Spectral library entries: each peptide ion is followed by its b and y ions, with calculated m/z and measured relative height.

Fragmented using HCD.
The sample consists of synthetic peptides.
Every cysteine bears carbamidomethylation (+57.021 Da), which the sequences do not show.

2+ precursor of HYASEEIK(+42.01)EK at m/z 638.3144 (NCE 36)
147.113 : 13% y(1)+
276.155 : 15% y(2)+
301.130 : 100% b(2)+
372.167 : 12% b(3)+
409.219 : 1% y(6)++
446.261 : 67% y(3)+
459.199 : 10% b(4)+
559.345 : 22% y(4)+
588.241 : 9% b(5)+
688.388 : 10% y(5)+
717.284 : 28% b(6)+
817.430 : 6% y(6)+
830.368 : 17% b(7)+
904.462 : 17% y(7)+
975.499 : 44% y(8)+
1000.473 : 4% b(8)+
1129.516 : 2% b(9)+
1138.563 : 23% y(9)+

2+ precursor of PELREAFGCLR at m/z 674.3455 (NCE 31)
175.119 : 13% y(1)+
227.103 : 9% b(2)+
288.203 : 1% y(2)+
340.187 : 2% b(3)+
496.288 : 3% b(4)+
504.756 : 2% y(8)++
505.255 : 4% y(4)+
530.748 : 2% b(9)++
561.298 : 100% y(9)++
625.330 : 3% b(5)+
625.819 : 2% y(10)++
652.324 : 6% y(5)+
696.367 : 2% b(6)+
723.361 : 8% y(6)+
843.436 : 3% b(7)+
852.403 : 11% y(7)+
900.457 : 3% b(8)+
1060.488 : 4% b(9)+
1173.572 : 4% b(10)+

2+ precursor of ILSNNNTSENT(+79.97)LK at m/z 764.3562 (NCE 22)
147.113 : 14% y(1)+
227.175 : 38% b(2)+
260.197 : 8% y(2)+
314.207 : 10% b(3)+
428.250 : 4% b(4)+
441.211 : 6% y(3)+
542.293 : 9% b(5)+
555.254 : 11% y(4)+
607.756 : 9% y(10)++
651.272 : 100% y(11)++
656.336 : 8% b(6)+
684.296 : 7% y(5)+
707.814 : 30% y(12)++
757.384 : 7% b(7)+
771.328 : 29% y(6)+
872.376 : 23% y(7)+
986.419 : 19% y(8)+
1100.462 : 20% y(9)+
1214.505 : 12% y(10)+
1301.537 : 56% y(11)+
1381.599 : 7% b(12)+

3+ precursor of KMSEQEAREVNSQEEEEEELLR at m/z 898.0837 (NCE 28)
175.119 : 22% y(1)+
260.143 : 22% b(2)+
530.330 : 11% y(4)+
594.788 : 22% b(10)++
651.809 : 22% b(11)++
659.372 : 22% y(5)+
695.325 : 22% b(12)++
759.354 : 11% b(13)++
788.415 : 11% y(6)+
823.876 : 33% b(14)++
888.397 : 22% b(15)++
917.457 : 22% y(7)+
952.918 : 11% b(16)++
980.466 : 33% y(16)++
1044.988 : 22% y(17)++
1046.500 : 33% y(8)+
1109.017 : 33% y(18)++
1173.538 : 22% y(19)++
1175.543 : 22% y(9)+
1217.054 : 100% y(20)++
1282.574 : 67% y(21)++

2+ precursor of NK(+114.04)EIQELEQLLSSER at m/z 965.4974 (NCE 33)
175.119 : 14% y(1)+
304.162 : 6% y(2)+
357.188 : 53% b(2)+
391.194 : 20% y(3)+
478.226 : 49% y(4)+
486.231 : 52% b(3)+
591.310 : 37% y(5)+
599.315 : 19% b(4)+
704.394 : 26% y(6)+
727.373 : 10% b(5)+
832.452 : 37% y(7)+
856.416 : 12% b(6)+
908.476 : 16% y(14)++
961.495 : 51% y(8)+
969.500 : 6% b(7)+
1074.579 : 58% y(9)+
1098.543 : 6% b(8)+
1203.622 : 66% y(10)+
1226.601 : 3% b(9)+
1331.680 : 100% y(11)+
1339.685 : 7% b(10)+
1444.764 : 59% y(12)+
1452.769 : 3% b(11)+
1573.807 : 54% y(13)+

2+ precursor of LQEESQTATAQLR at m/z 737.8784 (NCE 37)
175.119 : 45% y(1)+
242.150 : 85% b(2)+
288.203 : 16% y(2)+
371.193 : 23% b(3)+
416.262 : 19% y(3)+
487.299 : 29% y(4)+
500.235 : 4% b(4)+
588.346 : 48% y(5)+
659.383 : 62% y(6)+
760.431 : 79% y(7)+
888.490 : 37% y(8)+
975.522 : 92% y(9)+
1104.564 : 54% y(10)+
1233.607 : 100% y(11)+
1361.666 : 2% y(12)+

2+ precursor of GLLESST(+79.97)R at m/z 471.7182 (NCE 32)
171.113 : 71% b(2)+
175.119 : 33% y(1)+
284.197 : 27% b(3)+
386.665 : 5% y(6)++
413.239 : 4% b(4)+
443.165 : 5% y(3)+
530.197 : 100% y(4)+
659.240 : 66% y(5)+
772.324 : 76% y(6)+

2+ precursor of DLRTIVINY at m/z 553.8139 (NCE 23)
182.081 : 51% y(1)+
229.118 : 4% b(2)+
296.124 : 56% y(2)+
300.179 : 1% b(5)++
349.713 : 8% b(6)++
385.219 : 3% b(3)+
406.255 : 8% b(7)++
409.208 : 14% y(3)+
463.277 : 16% b(8)++
508.277 : 3% y(4)+
599.351 : 18% b(5)+
698.420 : 89% b(6)+
811.504 : 100% b(7)+
878.509 : 1% y(7)+
925.547 : 59% b(8)+

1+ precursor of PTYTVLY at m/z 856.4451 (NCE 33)
182.081 : 2% y(1)+
199.108 : 52% b(2)+
295.165 : 14% y(2)+
362.171 : 45% b(3)+
463.219 : 100% b(4)+
562.287 : 33% b(5)+
675.371 : 9% b(6)+